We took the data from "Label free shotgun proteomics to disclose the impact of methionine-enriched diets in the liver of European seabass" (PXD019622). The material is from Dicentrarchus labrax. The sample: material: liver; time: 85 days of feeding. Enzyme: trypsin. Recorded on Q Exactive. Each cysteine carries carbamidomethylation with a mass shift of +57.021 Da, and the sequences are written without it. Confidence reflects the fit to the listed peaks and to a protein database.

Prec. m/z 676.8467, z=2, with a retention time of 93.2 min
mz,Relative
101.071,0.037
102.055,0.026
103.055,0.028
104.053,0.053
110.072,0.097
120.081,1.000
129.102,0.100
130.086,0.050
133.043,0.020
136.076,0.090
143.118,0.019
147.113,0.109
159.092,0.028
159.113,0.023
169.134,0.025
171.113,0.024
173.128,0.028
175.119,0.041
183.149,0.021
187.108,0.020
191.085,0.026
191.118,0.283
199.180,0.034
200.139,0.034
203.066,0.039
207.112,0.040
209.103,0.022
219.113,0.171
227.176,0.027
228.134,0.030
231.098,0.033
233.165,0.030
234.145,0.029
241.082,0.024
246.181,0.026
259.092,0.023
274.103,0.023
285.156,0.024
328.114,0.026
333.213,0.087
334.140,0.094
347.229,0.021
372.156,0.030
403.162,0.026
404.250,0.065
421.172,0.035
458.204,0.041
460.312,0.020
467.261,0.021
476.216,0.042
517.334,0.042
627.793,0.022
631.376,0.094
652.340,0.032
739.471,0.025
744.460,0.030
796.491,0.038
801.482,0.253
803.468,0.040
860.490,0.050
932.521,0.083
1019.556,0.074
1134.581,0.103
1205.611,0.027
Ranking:
1) FADSMGLNLASVK	almost certain, 99%
Molecular formula: C59H97N15O19S
Precursor error: -1.3 ppm
Bond coverage: 12 of 12
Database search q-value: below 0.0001
Precursor neutral mass: 1351.679 Da
Residues whose order the peaks leave open: none
Fragment assignments: 104.05 (imm(M)) | 120.08 (imm(F)) | 129.10 (y1-H2O) | 130.09 (y1-NH3) | 143.12 (internal-GL-CO) | 147.11 (y1) | 159.11 (internal-SV-CO) | 171.11 (internal-GL) | 187.11 (internal-SV) | 191.12 (a2) | 200.14 (internal-LN-CO) | 203.07 (internal-DS) | 219.11 (b2) | 228.13 (internal-LN) | 246.18 (y2) | 274.10 (internal-ADS) | 285.16 (internal-GLN) | 333.21 (y3) | 334.14 (b3) | 403.16 (b4-H2O) | 404.25 (y4) | 421.17 (b4) | 517.33 (y5) | 631.38 (y6) | 744.46 (y7) | 801.48 (y8) | 932.52 (y9) | 1019.56 (y10) | 1134.58 (y11) | 1205.61 (y12)